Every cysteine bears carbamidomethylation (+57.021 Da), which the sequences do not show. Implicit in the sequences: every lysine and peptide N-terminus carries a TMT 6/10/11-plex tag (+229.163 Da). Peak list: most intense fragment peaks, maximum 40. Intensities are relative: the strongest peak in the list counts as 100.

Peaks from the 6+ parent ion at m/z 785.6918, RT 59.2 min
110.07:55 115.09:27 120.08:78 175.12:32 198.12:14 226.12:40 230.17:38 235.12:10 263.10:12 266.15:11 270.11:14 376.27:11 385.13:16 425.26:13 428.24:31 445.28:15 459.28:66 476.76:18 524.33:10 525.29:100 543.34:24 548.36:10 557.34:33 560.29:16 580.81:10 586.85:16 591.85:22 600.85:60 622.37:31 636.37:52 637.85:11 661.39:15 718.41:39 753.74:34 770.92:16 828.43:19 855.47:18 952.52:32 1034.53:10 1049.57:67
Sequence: GSGEKPVSAPGDDTES(ph)LHS(ph)QGEEEFDMPQPPHGHVLHR
Reliability: 55%
Runners-up: GSGEKPVSAPGDDT(ph)ESLHS(ph)QGEEEFDMPQPPHGHVLHR, probability 25%; GSGEKPVSAPGDDT(ph)ES(ph)LHSQGEEEFDMPQPPHGHVLHR, probability 10%
The peaks do not settle the modification site.
Observed mass: 4708.107 Da
Assigned peaks for the leading candidate: 110.07 = H immonium; 120.08 = F immonium; 175.12 = y1; 198.12 = PQ-CO internal; 226.12 = PQ internal; 230.17 = cleaved tag; 235.12 = PH internal; 263.10 = FD internal; 270.11 = PGD internal; 385.13 = PGDD internal; 425.26 = y3; 428.24 = y7^2; 459.28 = b5^2; 476.76 = y8^2; 524.33 = y4; 525.29 = y9^2; 557.34 = b7^2; 560.29 = b4; 580.81 = y10-NH3^2; 591.85 = b8-H2O^2; 600.85 = b8^2; 636.37 = b9^2; 637.85 = y11^2; 661.39 = y5; 718.41 = y6; 770.92 = b12^2; 828.43 = b13^2; 855.47 = y7; 952.52 = y8; 1034.53 = b17-H3PO4^2; 1049.57 = y9

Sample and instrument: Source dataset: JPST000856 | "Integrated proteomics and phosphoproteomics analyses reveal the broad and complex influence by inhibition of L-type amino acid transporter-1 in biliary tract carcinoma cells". Species: Homo sapiens. Recorded for this sample: strain: KKU-100; material: biliary tract cancer cells; extract: IMAC phosphopeptide enrichment. The proteins underwent trypsin digestion. Instrument for these spectra: Q Exactive.